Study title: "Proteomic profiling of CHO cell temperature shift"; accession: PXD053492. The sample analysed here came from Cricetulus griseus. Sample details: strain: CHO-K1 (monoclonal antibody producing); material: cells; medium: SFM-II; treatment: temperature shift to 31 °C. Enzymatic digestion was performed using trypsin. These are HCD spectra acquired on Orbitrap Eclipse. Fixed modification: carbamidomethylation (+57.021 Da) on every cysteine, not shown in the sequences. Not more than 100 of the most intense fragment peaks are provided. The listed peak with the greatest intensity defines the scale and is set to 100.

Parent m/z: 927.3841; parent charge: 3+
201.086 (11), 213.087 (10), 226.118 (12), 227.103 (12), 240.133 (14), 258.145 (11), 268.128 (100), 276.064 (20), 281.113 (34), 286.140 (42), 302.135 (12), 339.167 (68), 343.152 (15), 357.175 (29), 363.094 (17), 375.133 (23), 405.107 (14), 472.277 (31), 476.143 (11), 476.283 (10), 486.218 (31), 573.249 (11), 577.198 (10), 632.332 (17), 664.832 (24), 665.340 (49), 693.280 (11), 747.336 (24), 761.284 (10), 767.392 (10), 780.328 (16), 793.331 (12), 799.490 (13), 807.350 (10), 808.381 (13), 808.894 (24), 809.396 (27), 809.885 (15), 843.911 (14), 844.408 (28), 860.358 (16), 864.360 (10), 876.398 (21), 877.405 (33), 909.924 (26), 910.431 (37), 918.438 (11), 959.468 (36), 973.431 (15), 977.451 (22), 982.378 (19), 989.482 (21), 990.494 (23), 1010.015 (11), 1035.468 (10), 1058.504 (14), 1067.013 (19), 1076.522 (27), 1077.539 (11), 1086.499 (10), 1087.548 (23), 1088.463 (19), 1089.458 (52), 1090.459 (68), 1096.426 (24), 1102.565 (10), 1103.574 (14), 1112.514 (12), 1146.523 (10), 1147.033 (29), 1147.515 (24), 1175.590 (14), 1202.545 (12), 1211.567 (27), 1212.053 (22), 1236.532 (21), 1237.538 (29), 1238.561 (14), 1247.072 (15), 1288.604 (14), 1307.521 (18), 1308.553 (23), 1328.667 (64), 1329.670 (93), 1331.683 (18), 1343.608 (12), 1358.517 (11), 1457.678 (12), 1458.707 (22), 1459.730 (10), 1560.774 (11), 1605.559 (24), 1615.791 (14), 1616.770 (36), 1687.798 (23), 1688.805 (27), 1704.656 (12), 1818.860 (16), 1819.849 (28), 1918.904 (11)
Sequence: GILGYTEDQVVSCDFNSDSHSSTFD [90%]
PTMs: only the fixed ones
Theoretical neutral mass: 2779.1555 Da
Precursor mass error: -9.0 ppm
Share of listed intensity explained: 10%
Bonds covered: 9 of 24
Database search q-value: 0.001
Specificity: one end was not made by the enzyme
Order not fixed by the main ion series: G1-Q9, S12-C13, D14-F15, S17-D18, H20-T23, F24-D25
Fragment matches:
mz,ion
281.113,y2
693.280,y6
780.328,y7
977.451,b9
982.378,y9
1058.504,b10-H2O
1076.522,b10
1096.426,y10
1175.590,b11
1358.517,y12
1605.559,y14
1704.656,y15